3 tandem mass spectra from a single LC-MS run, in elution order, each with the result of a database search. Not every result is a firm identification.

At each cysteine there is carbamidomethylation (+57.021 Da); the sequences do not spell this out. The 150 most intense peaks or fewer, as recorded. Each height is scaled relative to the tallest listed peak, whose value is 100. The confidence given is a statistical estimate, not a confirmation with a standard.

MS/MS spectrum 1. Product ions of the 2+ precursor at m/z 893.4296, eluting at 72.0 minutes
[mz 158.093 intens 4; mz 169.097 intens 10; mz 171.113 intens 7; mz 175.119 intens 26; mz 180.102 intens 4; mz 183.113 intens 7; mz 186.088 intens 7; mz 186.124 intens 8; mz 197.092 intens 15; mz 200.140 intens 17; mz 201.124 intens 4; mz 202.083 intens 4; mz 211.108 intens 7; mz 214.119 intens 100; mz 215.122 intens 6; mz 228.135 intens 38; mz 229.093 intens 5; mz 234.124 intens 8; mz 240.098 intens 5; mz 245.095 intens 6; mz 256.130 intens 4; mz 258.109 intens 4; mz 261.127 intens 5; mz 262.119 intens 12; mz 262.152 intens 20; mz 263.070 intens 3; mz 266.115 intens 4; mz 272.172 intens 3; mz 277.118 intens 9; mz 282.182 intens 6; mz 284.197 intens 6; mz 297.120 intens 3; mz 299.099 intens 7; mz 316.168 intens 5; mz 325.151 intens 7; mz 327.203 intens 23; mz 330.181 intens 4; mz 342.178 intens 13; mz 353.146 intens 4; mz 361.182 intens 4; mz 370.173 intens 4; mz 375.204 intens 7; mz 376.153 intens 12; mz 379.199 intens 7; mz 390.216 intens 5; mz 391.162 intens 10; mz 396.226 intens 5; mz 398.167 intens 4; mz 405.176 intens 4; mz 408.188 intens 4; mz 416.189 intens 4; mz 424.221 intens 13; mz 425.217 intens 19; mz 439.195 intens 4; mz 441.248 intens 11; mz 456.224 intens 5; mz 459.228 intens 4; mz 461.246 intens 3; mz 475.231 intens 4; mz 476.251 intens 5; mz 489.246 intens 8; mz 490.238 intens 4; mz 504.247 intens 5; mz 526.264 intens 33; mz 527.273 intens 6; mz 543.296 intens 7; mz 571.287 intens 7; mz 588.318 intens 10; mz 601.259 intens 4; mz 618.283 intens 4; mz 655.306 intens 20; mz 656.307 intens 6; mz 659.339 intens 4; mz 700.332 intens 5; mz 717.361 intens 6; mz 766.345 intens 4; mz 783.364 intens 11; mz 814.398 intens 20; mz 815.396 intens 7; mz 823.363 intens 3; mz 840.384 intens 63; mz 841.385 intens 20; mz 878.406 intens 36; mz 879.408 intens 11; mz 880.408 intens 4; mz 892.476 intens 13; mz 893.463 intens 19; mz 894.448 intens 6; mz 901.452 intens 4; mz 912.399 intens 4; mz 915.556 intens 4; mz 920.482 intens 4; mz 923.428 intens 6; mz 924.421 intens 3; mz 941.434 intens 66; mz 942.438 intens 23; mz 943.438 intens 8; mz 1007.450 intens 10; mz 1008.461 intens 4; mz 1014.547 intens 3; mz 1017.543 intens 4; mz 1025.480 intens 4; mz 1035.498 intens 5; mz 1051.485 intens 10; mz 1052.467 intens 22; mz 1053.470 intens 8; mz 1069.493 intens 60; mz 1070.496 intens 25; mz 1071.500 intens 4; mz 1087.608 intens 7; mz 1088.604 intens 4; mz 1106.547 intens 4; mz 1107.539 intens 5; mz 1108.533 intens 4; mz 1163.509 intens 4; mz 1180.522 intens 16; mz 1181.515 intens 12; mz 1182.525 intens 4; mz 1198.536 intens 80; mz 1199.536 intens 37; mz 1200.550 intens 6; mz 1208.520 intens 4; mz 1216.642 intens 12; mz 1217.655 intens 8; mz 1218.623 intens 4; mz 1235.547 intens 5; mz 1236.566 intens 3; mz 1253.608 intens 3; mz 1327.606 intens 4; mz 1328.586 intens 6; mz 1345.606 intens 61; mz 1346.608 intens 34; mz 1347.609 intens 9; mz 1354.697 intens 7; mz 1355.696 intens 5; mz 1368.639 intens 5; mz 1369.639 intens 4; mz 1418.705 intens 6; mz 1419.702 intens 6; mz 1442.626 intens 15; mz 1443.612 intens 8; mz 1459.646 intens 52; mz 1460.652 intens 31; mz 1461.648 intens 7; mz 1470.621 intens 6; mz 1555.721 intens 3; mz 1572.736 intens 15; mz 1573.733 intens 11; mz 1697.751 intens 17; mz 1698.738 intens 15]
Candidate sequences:
* VNLNFVDQ(deam)HNGAVDSR (tentative)
* VNLNFVDQHN(deam)GAVDSR (speculative)
Localization is not certain.
Peak annotations (top candidate):
| m/z | ion |
|---|---|
| 214.119 | b2 |
| 1198.536 | y11 |
| 1345.606 | y12 |
| 1459.646 | y13 |
| 228.135 | int. GAV |
| 1199.536 | y11 13C |
| 1346.608 | y12 13C |
| 1460.652 | y13 13C |
| 175.119 | y1 |
| 327.203 | b3 |
| 262.152 | y2 |
| 1180.522 | y11-H2O |
| 1572.736 | y14 |
| 197.092 | b2-NH3 |
| 1442.626 | y13-NH3 |
| 342.178 | int. NLN |
| 424.221 | b4-NH3 |
| 441.248 | b4 |
| 1573.733 | y14 13C |
| 588.318 | b5 |
| 1051.485 | b9-NH3 |
| 1347.609 | y12 13C2 |
| 186.124 | a2 |
| 489.246 | int. NLNF |
| 1461.648 | y13 13C2 |
| 375.204 | int. LNF |
| 571.287 | b5-NH3 |
| 1200.550 | y11 13C2 |
| 1328.586 | y12-NH3 |
| 215.122 | b2 13C |
| 700.332 | y7-H2O |
| 476.251 | y4 |
| 459.228 | y4-NH3 |
| 158.093 | y1-NH3 |
| 1327.606 | y12-H2O |
| 1555.721 | y14-NH3 |

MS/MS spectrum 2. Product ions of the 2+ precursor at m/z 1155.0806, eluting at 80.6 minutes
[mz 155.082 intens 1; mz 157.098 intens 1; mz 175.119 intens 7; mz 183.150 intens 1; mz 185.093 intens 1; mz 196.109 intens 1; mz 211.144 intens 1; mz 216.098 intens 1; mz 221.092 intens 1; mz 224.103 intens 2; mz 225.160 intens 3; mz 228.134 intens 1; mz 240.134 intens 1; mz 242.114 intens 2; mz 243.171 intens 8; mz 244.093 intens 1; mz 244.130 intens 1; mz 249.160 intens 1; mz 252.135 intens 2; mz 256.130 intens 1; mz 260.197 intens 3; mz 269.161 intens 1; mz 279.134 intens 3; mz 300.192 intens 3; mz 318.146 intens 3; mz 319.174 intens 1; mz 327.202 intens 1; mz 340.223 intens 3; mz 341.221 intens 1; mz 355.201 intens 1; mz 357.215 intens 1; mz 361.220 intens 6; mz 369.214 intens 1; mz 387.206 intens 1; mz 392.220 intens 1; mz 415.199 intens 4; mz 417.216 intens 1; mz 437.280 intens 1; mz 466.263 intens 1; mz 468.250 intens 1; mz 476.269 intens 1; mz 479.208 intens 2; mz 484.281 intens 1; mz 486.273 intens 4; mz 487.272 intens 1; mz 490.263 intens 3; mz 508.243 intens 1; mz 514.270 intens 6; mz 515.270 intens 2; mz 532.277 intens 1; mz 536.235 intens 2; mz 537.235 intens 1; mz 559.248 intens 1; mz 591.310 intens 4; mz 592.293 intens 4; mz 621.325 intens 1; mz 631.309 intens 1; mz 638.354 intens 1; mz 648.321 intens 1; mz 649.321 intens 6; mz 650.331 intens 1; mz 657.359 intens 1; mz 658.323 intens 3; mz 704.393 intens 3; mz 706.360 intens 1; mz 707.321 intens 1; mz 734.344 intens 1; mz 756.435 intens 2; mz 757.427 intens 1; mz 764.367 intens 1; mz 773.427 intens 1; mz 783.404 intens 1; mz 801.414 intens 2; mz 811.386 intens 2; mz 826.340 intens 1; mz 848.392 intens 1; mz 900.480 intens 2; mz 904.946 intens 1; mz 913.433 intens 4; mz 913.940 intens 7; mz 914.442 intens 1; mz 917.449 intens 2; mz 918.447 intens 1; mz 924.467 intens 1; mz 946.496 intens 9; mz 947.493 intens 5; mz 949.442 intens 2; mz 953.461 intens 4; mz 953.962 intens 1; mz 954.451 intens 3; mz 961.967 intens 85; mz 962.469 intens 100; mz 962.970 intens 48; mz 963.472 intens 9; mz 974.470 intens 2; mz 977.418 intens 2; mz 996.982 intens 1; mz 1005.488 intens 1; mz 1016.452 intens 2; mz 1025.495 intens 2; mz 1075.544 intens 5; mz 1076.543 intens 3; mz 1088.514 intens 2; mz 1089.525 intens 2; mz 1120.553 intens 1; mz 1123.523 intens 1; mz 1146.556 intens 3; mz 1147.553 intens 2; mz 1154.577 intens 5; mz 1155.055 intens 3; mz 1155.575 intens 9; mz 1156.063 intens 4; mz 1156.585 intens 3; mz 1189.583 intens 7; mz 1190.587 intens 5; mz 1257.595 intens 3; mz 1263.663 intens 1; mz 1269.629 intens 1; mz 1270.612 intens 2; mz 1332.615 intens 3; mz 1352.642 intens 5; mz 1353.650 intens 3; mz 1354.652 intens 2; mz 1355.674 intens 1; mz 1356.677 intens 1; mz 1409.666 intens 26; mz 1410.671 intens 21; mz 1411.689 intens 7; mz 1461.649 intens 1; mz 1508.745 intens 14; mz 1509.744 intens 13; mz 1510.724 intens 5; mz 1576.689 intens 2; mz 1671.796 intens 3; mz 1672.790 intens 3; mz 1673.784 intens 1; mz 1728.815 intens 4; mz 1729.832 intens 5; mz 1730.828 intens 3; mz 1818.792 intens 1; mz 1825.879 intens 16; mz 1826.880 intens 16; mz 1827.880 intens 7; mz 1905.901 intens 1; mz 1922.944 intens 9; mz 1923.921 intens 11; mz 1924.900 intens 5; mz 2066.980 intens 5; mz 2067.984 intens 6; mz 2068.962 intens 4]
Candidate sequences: unidentified

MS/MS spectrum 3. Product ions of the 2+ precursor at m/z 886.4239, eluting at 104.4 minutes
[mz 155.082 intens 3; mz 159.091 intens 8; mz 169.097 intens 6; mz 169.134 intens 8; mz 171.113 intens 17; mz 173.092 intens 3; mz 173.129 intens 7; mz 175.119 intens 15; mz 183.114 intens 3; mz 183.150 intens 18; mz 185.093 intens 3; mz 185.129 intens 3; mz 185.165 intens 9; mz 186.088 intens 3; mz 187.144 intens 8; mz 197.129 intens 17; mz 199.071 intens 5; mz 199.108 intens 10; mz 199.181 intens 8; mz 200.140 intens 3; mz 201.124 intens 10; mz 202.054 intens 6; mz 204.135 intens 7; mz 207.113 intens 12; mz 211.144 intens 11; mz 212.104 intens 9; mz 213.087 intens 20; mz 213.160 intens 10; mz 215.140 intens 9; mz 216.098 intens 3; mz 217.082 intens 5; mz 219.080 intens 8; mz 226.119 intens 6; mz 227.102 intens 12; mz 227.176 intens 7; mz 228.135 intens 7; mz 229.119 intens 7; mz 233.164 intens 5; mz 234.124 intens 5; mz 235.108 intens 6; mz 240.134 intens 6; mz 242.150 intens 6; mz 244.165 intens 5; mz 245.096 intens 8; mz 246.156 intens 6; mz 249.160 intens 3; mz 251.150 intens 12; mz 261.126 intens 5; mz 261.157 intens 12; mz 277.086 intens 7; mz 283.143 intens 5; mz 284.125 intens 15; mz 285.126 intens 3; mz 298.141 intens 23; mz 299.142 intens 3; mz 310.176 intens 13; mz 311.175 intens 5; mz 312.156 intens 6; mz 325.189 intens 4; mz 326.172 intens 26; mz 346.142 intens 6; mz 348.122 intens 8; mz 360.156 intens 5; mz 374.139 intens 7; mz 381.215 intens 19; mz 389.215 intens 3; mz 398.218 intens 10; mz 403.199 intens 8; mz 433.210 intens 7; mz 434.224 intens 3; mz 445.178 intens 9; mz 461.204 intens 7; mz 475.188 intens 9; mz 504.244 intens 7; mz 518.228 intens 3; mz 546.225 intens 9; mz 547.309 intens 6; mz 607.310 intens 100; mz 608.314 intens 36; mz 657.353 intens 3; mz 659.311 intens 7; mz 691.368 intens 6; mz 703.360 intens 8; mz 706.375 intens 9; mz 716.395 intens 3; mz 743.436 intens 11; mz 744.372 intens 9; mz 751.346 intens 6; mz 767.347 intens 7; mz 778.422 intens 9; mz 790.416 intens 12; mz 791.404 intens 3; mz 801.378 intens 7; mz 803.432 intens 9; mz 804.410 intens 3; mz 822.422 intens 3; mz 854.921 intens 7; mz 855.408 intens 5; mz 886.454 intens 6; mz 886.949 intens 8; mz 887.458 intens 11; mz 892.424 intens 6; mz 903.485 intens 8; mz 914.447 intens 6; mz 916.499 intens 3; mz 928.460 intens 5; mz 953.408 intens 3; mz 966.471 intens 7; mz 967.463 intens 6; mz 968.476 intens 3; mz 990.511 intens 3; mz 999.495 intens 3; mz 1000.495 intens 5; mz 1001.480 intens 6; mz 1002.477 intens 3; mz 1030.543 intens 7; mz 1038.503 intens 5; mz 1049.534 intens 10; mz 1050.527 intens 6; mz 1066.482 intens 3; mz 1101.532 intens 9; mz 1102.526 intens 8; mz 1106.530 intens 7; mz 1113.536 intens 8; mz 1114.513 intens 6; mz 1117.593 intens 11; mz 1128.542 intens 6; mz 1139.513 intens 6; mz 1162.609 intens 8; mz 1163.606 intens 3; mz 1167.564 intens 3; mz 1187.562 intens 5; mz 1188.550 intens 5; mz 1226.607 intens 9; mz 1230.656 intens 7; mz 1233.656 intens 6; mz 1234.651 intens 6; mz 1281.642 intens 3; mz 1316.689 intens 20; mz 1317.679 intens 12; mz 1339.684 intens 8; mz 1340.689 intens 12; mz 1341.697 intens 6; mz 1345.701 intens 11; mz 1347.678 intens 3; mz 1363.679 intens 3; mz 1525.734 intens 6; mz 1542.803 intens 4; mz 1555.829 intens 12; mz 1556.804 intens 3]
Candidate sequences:
* TPM(ox)EALMIM(diox)VPEAYK (tentative)
* TPM(ox)EALM(diox)IMVPEAYK (tentative)
Localization is not certain.
Peak annotations (top candidate):
| m/z | ion |
|---|---|
| 607.310 | y5 |
| 608.314 | y5 13C |
| 326.172 | int. VPE |
| 298.141 | int. PEA |
| 381.215 | y3 |
| 171.113 | a2 |
| 310.176 | y2 |
| 199.108 | b2 |
| 1101.532 | b10-CH4SO |
| 546.225 | b5 |
| 1226.607 | y10 |
| 445.178 | int. PM(ox)EA |
| 475.188 | b4 |
| 706.375 | y6 |
| 1113.536 | y9 |
| 348.122 | int. M(ox)EA |
| 659.311 | b6 |
| 374.139 | int. PM(ox)E |
| 461.204 | int. M(ox)EAL |
| 346.142 | b3 |
| 518.228 | a5 |
| 299.142 | int. PEA 13C |

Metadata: Digestion was done with trypsin. Run on Q Exactive.